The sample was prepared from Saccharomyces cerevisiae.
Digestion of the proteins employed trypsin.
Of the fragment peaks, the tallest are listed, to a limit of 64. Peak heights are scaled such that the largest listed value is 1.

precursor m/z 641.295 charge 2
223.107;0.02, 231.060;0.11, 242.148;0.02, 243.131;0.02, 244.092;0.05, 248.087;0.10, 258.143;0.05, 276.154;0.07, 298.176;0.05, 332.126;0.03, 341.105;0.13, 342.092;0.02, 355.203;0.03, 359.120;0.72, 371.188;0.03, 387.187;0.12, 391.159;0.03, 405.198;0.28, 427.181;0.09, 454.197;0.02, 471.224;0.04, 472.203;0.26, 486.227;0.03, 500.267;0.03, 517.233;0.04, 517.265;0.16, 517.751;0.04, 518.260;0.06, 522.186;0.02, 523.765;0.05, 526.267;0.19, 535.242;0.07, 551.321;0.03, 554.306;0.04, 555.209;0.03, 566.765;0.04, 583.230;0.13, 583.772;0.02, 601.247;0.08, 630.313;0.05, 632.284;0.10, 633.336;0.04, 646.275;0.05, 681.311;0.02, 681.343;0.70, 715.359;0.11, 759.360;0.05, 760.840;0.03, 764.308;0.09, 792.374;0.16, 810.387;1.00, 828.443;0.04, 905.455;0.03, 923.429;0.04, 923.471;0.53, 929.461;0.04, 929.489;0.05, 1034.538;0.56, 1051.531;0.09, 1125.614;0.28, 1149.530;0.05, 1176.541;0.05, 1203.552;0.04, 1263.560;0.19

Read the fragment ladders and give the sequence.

For the precursor at m/z 641.295 in charge state 2+, the neutral mass is 1280.575 Da.

The y ladder begins at 19.018 (water plus a proton) and is read from the C-terminus:
y2 276.154: +257.136 = a gap consistent with A + W, or E + K, or R + T
y3 405.198: +129.044 = E
y5 681.343: +276.145 = a gap consistent with L/I + Y
y6 810.387: +129.044 = E
y7 923.471: +113.084 = L/I
y8 1051.531: +128.060 = Q
The gap from the last y ion to the whole peptide (MH+) is 230.05, which corresponds to a gap consistent with D + D

b ions: N-terminus first, starting mass one proton (1.007):
b2 231.060: +230.053 = a gap consistent with D + D
b3 359.120: +128.060 = Q
b4 472.203: +113.083 = L/I
b5 601.247: +129.044 = E
b6 764.308: +163.061 = Y

Joining the ladders at b 764.308 and y 405.198: 113.08 = L/I

So far the sequence reads <gap 230.053>QLEYLE<gap 257.136>, with masses in place of the unread parts. I and L are not distinguished.

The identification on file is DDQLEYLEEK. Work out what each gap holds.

Gap 230.053 -> DD (230.054)
Gap 257.136 -> EK (257.138)
Calculated mass 1280.577 Da; observed 1280.575 Da.

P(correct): 99%
Peak identities:
- y2, 276.15
- y3, 405.20
- y5, 681.34
- y6, 810.39
- y7, 923.47
- y8, 1051.53
- y8^2, 526.27
- b2, 231.06
- b3, 359.12
- b4, 472.20
- b5, 601.25
- b6, 764.31
- y2-H2O, 258.14
- y3-H2O, 387.19
- y4-H2O, 500.27
- y6-H2O, 792.37
- y7-H2O, 905.46
- y8-H2O^2, 517.27
- y8-NH3^2, 517.75
- y9-NH3, 1149.53
- b3-H2O, 341.11
- b3-NH3, 342.09
- b4-H2O, 454.20
- b5-H2O, 583.23
- precursor-H2O^2, 632.28
- int. QL, 242.15
- int. DQ, 244.09
- int. EYLE, 535.24